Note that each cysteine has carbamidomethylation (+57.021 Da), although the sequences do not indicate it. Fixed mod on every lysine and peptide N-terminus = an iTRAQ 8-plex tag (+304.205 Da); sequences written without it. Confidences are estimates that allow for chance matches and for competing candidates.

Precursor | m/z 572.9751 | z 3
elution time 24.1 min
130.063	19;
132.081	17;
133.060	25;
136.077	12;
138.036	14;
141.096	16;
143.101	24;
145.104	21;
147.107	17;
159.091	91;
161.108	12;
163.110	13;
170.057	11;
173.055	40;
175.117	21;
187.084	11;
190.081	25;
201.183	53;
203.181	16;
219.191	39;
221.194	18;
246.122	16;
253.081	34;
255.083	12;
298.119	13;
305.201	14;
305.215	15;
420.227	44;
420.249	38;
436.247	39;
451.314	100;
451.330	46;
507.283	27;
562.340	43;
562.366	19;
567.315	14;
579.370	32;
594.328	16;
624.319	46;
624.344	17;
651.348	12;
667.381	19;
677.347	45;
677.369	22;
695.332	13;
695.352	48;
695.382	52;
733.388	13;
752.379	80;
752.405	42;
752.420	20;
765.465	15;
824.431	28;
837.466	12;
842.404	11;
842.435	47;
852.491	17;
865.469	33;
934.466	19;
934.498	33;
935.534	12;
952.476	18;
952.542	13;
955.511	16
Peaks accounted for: y1 +K 451.314; y2 +Q 579.370; y3 +W 765.465; y4 +S 852.491; b2 +DF 567.315; b3 +G 624.319; b4 +A 695.352; b5 +G 752.379; b6 +L 865.469; y2-NH3 562.340; b4-H2O 677.347; b7-H2O 934.498; a6 837.466; W immonium 159.091
Likeliest peptide: DFGAGLSWQK
P(correct): 99%
Mods: only the fixed ones | Chemical formula: C65[13C]14H121N19[15N]2O21 | Calculated monoisotopic mass: 1715.9456 Da | Precursor mass error: -24.5 ppm | Intensity explained: 35% | Cleavages seen: 8 of 9 | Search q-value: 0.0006 | Organism: Arachis hypogaea | Order not fixed by the main ion series: D1-F2

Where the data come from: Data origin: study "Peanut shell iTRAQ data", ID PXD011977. Organism(s): Arachis hypogaea. Conditions of this sample: run type: fraction series; material: shell; extract: high-pH reversed-phase peptide fraction; itraq channels: mixed treatment conditions. Cleaved with trypsin. The instrument in this experiment was TripleTOF 5600.